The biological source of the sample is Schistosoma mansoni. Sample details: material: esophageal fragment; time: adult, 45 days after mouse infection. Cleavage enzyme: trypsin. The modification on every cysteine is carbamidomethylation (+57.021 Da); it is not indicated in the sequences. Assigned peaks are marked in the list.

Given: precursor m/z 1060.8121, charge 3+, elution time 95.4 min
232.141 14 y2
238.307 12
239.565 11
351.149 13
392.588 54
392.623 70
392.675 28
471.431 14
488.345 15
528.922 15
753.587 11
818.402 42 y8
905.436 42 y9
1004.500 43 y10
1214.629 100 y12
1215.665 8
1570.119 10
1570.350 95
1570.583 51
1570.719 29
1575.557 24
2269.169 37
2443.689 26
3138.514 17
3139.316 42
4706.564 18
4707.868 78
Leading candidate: CWFDDGFMHYYSPIFPIVSPSSVTDGR
Confidence: 0.60
Other contenders: none of these (0.40)
Measured neutral mass: 3179.414 Da